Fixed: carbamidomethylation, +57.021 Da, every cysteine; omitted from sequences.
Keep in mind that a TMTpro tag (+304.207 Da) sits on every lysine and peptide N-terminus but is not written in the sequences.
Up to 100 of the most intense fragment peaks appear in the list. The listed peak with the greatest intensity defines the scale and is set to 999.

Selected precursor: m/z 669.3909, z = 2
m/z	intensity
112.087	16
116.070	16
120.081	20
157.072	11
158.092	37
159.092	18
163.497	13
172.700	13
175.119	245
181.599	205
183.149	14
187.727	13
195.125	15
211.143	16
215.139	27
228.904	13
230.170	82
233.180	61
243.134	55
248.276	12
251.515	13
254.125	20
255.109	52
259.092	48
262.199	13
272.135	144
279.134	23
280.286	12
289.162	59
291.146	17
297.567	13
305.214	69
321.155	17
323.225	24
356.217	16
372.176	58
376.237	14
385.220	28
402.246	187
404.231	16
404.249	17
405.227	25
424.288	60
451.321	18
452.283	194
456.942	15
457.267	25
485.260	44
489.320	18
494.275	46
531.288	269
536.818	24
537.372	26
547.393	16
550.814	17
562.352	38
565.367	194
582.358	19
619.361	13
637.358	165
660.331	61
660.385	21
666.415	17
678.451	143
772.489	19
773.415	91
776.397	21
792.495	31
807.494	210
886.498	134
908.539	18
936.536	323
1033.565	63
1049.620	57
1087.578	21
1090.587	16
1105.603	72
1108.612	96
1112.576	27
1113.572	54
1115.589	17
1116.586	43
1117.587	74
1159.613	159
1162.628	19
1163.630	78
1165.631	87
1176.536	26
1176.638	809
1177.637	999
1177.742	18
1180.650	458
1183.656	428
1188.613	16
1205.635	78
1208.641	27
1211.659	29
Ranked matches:
- FILEEINR: 0.99
Formula: C55[13C]7H101N13[15N]2O17
Precursor mass error: -0.2 ppm
Matched intensity: 35%
Cleavages seen: 7 of 7
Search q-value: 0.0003
Protein match: Cytochrome P450 2C70 (Cyp2c70, Q91W64)
Neutral mass: 1336.767 Da
Explained peaks: {"immonium R-17": 112.087, "immonium F": 120.081, "y1-17": 158.092, "y1": 175.119, "y2-17": 272.135, "y2": 289.162, "cleaved tag": 305.214, "ILE internal": 356.217, "LEE internal": 372.176, "y3-17": 385.220, "y3": 402.246, "a1": 424.288, "b1": 452.283, "ILEE internal": 485.260, "y4": 531.288, "a2": 537.372, "b2": 565.367, "y5": 660.331, "prec-18^2": 660.385, "b3": 678.451, "y6": 773.415, "b4": 807.494, "y7": 886.498, "a5": 908.539, "b5": 936.536, "b6": 1049.620}

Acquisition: Source species: Mus musculus. A TMTpro 16-plex reference sample built from liver proteomes of eight genetically divergent mouse strains serves as a standard to measure reporter-ion interference, using peptides carrying strain-specific missense variants. The same mixed standard was injected in triplicate with three acquisition methods (high-resolution MS2, SPS-MS3, real-time-search MS3), each with and without FAIMS ion mobility. The sample: material: liver; mixed channels: liver from 8 mouse strains (129S1/SvImJ, A/J, C57BL/6J, CAST/EiJ, NOD/ShiLtJ, NZO/HlLtJ, PWK/PhJ, WSB/EiJ). Peptides were generated by digestion with trypsin. Tandem mass spectra were obtained on Orbitrap Eclipse by means of HCD fragmentation.